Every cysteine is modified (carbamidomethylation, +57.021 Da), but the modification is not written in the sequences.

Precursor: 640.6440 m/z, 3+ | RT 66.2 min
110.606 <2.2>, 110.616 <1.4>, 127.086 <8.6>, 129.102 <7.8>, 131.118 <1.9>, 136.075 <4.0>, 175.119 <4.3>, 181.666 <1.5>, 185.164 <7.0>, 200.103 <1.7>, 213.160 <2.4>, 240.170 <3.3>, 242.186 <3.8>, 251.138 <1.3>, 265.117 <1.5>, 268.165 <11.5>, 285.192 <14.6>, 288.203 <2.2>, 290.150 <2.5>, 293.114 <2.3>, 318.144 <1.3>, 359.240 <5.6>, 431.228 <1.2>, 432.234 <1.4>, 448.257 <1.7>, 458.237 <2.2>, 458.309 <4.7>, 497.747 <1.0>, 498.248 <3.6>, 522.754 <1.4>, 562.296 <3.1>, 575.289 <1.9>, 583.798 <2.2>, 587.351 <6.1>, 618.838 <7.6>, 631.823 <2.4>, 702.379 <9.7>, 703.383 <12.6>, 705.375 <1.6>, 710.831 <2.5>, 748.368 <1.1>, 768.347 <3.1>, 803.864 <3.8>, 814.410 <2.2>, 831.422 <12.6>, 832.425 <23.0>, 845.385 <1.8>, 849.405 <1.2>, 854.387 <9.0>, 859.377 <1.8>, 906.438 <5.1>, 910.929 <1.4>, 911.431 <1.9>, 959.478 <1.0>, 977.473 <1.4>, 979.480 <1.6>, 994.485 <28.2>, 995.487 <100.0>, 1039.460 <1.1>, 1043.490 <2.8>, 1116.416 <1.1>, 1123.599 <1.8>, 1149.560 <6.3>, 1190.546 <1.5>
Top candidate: VLTADTEFHGTALCAGEK
Match confidence: fairly confident, 90%
Calculated mass: 1918.9095 Da | Explained intensity: 14% | Bond coverage: 10 of 17 | Protein's organism: Mycobacterium tuberculosis | Measured neutral mass: 1918.910 Da | Order taken from the database: T6-E7, A12-K18
Ions assigned:
748.368 y7
849.405 y8 +T
906.438 y9 +G
1043.490 y10 +H
1190.546 y11 +F
710.831 y13++ +TE
768.347 y14++ +D
803.864 y15++ +A
854.387 y16++ +T
910.929 y17++ +L
213.160 b2 +VL
129.102 y1-H2O
845.385 y16-H2O++
185.164 a2
911.431 y17++ isotope

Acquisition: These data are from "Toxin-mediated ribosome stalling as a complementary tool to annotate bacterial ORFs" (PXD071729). The analysed material came from Mycobacterium tuberculosis H37Rv. Proteolysis was carried out with trypsin. Measurements were performed with Orbitrap Eclipse as the instrument.